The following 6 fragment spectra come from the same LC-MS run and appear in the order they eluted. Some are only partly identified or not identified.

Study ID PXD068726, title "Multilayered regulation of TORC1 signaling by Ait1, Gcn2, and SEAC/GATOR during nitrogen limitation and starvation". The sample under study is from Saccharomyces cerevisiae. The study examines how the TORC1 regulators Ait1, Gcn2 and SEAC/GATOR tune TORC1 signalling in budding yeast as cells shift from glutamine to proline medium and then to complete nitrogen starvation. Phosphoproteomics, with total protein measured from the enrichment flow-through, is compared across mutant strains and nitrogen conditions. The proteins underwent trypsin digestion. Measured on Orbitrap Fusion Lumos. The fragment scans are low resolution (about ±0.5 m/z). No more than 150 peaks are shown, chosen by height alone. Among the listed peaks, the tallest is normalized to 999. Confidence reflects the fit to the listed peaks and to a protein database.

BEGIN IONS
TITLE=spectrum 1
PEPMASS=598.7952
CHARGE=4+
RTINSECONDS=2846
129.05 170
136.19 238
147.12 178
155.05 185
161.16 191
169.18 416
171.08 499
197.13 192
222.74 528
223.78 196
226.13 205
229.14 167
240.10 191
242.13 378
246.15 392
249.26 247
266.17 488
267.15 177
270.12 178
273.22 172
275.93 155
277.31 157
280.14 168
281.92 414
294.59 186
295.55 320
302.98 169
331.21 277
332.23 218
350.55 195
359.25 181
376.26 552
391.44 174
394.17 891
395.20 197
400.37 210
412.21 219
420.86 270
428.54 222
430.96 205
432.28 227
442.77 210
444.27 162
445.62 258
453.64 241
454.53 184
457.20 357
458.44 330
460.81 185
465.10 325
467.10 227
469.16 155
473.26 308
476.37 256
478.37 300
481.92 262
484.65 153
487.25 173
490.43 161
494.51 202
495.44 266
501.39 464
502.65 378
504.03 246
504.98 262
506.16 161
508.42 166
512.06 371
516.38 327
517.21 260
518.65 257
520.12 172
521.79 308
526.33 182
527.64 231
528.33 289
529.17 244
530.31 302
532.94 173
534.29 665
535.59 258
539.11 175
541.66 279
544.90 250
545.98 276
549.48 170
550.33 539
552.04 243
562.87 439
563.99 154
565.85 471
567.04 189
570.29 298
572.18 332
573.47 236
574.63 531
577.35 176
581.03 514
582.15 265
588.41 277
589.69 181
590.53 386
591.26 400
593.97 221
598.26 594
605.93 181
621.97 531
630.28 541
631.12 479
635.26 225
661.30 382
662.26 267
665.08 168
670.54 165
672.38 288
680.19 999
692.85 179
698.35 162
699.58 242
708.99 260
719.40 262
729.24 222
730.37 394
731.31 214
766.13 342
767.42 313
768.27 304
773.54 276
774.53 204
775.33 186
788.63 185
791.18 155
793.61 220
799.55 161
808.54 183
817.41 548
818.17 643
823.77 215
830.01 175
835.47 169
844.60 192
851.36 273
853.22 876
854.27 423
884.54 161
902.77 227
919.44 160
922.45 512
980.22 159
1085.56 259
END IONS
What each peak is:
246.15 b4^2+
266.17 b2
331.21 y2
394.17 b3
395.20 b3 13C
444.27 y3
574.63 precursor-H3PO4^4+
661.30 b6
818.17 b16-H3PO4^2+
835.47 b8
Best candidate: HQQPVASSTVNSNKS(ph)STDIRR
Assignment confidence: very low, 30%
Alternatives: HQQPVASSTVNSNKSS(ph)TDIRR (very low, 25%); HQQPVASSTVNS(ph)NKSSTDIRR (very low, 20%); HQQPVASSTVNSNKSST(ph)DIRR (very low, 20%)

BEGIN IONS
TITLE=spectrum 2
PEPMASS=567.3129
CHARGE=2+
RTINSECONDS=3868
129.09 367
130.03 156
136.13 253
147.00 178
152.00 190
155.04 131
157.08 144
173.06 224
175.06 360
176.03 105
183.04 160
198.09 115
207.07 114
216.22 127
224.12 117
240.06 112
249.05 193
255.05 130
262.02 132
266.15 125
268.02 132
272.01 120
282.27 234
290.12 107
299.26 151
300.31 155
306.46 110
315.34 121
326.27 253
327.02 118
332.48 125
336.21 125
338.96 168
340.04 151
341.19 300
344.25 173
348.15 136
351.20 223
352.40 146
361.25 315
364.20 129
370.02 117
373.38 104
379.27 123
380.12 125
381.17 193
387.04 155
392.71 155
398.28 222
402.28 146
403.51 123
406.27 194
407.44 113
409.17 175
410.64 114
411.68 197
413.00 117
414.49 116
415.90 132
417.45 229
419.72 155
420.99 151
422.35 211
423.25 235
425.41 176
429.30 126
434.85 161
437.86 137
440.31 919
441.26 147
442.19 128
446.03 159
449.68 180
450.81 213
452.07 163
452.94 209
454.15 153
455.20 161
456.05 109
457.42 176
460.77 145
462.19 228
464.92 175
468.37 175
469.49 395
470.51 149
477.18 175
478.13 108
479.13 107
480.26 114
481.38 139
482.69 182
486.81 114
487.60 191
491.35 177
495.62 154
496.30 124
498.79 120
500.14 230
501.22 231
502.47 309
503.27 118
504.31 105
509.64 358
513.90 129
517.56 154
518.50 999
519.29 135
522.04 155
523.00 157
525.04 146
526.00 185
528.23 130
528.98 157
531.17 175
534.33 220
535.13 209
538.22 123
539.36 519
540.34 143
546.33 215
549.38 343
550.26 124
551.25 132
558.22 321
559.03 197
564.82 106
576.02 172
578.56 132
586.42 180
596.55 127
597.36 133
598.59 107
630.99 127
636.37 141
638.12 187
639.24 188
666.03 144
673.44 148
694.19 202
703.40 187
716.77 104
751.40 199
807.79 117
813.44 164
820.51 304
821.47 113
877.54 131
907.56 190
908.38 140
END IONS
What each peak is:
175.06 y1
198.09 b2-H2O
216.22 b2
398.28 b4-H3PO4
440.31 y4
441.26 y4 13C
496.30 b4
518.50 precursor-H3PO4^2+
539.36 y5
540.34 y5 13C
558.22 precursor-H2O^2+
751.40 y7
820.51 y8-H3PO4
821.47 y8-H3PO4 13C
907.56 y9-H3PO4
908.38 y9-H3PO4 13C
Best candidate: KSS(ph)LVVPPAR
Assignment confidence: moderate, 65%
Alternatives: KS(ph)SLVVPPAR (very low, 35%)

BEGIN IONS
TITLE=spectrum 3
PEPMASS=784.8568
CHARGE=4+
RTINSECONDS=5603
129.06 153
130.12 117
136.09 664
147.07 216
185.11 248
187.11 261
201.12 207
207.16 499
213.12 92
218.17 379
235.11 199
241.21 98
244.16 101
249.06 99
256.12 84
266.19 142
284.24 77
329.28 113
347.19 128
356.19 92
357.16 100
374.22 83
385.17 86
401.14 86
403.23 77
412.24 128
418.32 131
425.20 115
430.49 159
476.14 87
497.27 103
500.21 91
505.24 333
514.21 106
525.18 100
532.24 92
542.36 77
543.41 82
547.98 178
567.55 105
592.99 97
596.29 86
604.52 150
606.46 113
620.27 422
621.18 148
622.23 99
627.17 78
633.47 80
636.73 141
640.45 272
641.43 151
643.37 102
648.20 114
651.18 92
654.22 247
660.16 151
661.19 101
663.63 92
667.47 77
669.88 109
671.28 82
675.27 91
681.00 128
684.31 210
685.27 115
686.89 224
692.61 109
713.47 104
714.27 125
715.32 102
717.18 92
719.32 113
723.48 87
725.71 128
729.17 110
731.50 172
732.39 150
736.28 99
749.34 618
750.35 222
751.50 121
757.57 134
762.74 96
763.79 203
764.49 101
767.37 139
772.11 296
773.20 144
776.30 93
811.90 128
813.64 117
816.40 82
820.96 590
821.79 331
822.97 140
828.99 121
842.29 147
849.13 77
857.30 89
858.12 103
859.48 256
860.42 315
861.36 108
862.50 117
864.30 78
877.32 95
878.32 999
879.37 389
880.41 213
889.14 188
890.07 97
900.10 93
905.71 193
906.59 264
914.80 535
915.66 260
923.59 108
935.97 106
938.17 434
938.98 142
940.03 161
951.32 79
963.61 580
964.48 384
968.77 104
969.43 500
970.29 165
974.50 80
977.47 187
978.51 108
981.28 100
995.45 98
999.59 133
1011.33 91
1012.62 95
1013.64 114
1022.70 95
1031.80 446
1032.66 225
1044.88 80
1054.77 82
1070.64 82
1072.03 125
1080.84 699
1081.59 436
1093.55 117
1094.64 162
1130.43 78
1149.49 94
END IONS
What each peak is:
129.06 y1-H2O
136.09 imm(Y)
147.07 y1
207.16 a2
218.17 y2
235.11 b2
347.19 y3
401.14 b4-H2O or y4-NH3
500.21 b5-H2O
505.24 y5
620.27 y6
621.18 y6 13C
749.34 y7
750.35 y7 13C
878.32 y8
879.37 y8 13C
938.17 b16^2+
977.47 y9
978.51 y9 13C
1031.80 b19-H3PO4^2+
1080.84 b19^2+ or b20-H3PO4^2+
1093.55 b10-H3PO4
1130.43 b20^2+
1149.49 y11
Best candidate: YAPSVQLNHT(ph)PRDAEDLGDVEEDSAEAK
Assignment confidence: moderate, 80%
Alternatives: YAPS(ph)VQLNHTPRDAEDLGDVEEDSAEAK (very low, 20%)

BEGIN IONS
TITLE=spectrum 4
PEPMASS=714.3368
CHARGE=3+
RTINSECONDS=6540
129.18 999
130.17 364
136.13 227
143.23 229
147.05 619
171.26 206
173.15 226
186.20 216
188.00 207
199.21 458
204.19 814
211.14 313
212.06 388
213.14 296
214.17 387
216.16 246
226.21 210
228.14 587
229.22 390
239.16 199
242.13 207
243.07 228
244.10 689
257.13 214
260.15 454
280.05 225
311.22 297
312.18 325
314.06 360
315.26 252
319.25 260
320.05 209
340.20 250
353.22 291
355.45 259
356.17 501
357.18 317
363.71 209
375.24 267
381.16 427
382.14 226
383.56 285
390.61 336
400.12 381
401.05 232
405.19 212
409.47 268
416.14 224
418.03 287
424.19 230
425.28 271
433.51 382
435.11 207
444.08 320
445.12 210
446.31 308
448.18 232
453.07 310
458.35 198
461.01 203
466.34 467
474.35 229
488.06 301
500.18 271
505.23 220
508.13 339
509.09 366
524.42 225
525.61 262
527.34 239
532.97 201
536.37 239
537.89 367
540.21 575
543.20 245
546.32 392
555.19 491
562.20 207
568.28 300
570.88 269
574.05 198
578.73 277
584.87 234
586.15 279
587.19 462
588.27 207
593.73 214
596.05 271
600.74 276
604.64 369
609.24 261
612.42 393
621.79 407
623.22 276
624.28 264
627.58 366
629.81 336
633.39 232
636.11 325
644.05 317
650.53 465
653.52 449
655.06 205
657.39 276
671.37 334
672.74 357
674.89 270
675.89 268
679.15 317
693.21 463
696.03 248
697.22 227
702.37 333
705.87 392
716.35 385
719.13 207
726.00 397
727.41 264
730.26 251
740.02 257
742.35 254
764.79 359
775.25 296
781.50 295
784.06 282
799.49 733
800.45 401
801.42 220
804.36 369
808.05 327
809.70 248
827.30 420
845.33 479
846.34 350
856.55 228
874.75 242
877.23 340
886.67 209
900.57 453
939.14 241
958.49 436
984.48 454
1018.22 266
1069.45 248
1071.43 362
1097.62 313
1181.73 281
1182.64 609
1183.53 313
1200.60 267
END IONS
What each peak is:
147.05 y1
242.13 y2-H2O
260.15 y2
375.24 y3
444.08 b4
488.06 y4
508.13 y9^2+
587.19 y5
588.27 y5 13C
702.37 y6
799.49 y7
800.45 y7 13C
827.30 b15^2+
900.57 y8
Best candidate: NNNTSQIS(ph)STNTPDVIDLK
Assignment confidence: very low, 25%
Alternatives: NNNTSQISS(ph)TNTPDVIDLK (very low, 25%); NNNTSQISST(ph)NTPDVIDLK (very low, 20%); NNNTSQISSTNT(ph)PDVIDLK (very low, 15%); other (very low, 15%)

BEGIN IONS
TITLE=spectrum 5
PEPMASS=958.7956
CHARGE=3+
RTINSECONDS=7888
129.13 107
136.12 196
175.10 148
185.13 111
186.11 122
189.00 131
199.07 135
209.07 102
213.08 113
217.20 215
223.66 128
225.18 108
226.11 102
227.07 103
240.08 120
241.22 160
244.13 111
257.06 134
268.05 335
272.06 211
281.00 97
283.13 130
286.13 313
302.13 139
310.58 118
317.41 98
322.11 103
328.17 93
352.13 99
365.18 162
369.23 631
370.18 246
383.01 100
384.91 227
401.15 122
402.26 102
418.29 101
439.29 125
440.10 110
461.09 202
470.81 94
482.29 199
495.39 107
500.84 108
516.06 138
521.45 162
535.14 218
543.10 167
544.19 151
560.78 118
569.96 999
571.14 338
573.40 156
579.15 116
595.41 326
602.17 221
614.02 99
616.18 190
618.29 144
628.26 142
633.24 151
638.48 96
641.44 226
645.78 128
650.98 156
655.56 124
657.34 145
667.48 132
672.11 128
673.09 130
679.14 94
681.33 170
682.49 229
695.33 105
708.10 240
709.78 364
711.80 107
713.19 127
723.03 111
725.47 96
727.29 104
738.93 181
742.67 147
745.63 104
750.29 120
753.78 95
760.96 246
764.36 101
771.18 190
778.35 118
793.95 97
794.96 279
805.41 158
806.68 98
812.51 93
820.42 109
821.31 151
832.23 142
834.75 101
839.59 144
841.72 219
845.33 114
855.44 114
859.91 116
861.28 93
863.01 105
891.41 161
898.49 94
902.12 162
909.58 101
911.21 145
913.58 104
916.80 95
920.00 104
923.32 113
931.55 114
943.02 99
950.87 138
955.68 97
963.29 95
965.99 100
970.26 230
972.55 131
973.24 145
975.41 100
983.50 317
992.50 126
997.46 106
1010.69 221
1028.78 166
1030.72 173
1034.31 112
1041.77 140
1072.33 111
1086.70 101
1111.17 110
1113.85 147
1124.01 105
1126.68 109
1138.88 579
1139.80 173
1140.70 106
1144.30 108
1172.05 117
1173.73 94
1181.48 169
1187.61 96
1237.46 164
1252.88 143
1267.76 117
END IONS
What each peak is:
175.10 y1
217.20 b2
272.06 y2
286.13 b3-H2O
369.23 y3
482.29 y4
569.96 y10^2+ or y15^3+
595.41 y5
725.47 b12^2+
753.78 b13^2+
771.18 y14^2+
965.99 b17^2+
1041.77 y9
1138.88 y10
1139.80 y10 13C
1267.76 y11
Best candidate: DTSVPFT(ph)PKNS(ph)DGTEPPLHVLIPPR
Assignment confidence: low, 40%
Alternatives: DTS(ph)VPFTPKNS(ph)DGTEPPLHVLIPPR (very low, 30%); DTS(ph)VPFT(ph)PKNSDGTEPPLHVLIPPR (very low, 15%); other (very low, 15%)

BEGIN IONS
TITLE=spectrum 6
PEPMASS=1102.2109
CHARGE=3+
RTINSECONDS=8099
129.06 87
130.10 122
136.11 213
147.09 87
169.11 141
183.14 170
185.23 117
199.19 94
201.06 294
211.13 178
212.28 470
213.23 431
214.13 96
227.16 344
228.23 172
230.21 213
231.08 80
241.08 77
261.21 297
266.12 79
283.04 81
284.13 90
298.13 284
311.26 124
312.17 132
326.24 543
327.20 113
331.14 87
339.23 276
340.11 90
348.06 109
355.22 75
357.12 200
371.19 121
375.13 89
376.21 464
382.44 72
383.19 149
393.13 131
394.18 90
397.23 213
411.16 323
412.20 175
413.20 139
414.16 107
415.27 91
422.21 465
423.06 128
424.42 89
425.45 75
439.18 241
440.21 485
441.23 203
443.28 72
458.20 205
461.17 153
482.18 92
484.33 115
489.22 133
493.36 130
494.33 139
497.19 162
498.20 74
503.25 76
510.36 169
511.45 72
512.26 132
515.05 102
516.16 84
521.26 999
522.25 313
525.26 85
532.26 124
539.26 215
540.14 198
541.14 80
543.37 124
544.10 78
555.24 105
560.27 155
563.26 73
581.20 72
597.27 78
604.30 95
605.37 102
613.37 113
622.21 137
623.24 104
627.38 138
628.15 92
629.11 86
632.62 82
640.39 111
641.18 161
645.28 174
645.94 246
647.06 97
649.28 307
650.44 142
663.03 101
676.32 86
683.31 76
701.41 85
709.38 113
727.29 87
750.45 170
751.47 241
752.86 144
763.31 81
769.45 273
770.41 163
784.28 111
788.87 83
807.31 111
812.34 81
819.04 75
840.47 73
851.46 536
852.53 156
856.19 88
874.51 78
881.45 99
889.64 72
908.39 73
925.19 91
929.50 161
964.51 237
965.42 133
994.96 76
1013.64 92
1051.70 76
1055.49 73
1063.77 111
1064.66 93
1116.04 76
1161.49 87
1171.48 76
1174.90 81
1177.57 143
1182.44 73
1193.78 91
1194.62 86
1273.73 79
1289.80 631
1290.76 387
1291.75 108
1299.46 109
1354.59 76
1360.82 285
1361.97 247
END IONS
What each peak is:
136.11 imm(Y)
147.09 y1
201.06 a2
211.13 b2-H2O
261.21 y2
357.12 b3
376.21 y6^2+
440.21 b4-H2O
458.20 b4
503.25 y4-H2O
521.26 y4
522.25 y4 13C
539.26 b5-H2O
649.28 y5
650.44 y5 13C
750.45 y6
819.04 y14^2+
851.46 y7
852.53 y7 13C
925.19 y16^2+
964.51 y8
965.42 y8 13C
994.96 y18-H3PO4^2+
1063.77 y9
1064.66 y9 13C
1182.44 y21-H3PO4^2+
1289.80 y11
1290.76 y11 13C
1360.82 y12
1361.97 y12 13C
Best candidate: EVQTVTWTLC(cam)GT(ph)PDYIAPEVITTKPYNK
Assignment confidence: low, 55%
Alternatives: EVQTVTWTLC(cam)GTPDY(ph)IAPEVITTKPYNK (very low, 20%); EVQTVTWT(ph)LC(cam)GTPDYIAPEVITTKPYNK (very low, 15%); other (very low, 10%)